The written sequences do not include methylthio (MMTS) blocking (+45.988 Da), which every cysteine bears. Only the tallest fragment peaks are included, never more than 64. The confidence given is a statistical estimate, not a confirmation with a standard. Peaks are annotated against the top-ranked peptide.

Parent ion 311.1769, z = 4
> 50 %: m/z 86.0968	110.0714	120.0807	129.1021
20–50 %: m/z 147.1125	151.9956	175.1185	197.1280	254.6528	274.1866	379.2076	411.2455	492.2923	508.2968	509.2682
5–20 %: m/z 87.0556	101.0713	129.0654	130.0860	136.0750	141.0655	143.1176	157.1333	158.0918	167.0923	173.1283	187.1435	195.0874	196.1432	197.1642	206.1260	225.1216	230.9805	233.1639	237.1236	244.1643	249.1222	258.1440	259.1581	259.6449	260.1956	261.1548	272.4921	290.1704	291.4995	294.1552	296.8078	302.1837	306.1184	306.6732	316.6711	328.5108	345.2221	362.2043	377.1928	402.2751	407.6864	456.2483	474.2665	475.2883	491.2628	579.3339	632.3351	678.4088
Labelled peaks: 86.10: imm. L/I | 101.07: a(1) | 110.07: imm. H | 158.09: y(1)-NH3 | 175.12: y(1) | 206.13: y(3)++ | 225.12: b(2)-NH3 | 254.65: y(4)++ | 272.49: y(7)+++ | 274.19: y(2) | 290.17: y(5)++ | 291.50: y(8)+++ | 294.16: internal-GHV | 306.67: precursor-H2O++++ | 411.25: y(3) | 508.30: y(4) | 579.33: y(5) | 678.41: y(6)
Ranking:
- QLQGHVAPHVR | very strong, 99%
Monoisotopic mass: 1240.6789 Da
Precursor mass error: -0.3 ppm
Intensity explained: 34%
Bond coverage: 8 of 10
Source protein: Glycerol-3-phosphate dehydrogenase [NAD(+)] 2, mitochondrial (GPD2, P41911)
Residues: 185-195
Organism: Saccharomyces cerevisiae
Neutral mass: 1240.678 Da
Residues the ladder does not order: Q1-Q3

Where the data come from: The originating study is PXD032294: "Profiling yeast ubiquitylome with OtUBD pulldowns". The biological source of the sample is Saccharomyces cerevisiae. Recorded for this sample: material: whole cell lysate, affinity pulldown eluate; medium: YPD; time: mid-exponential phase. Proteins were cut into peptides with trypsin. MS instrument: Q Exactive.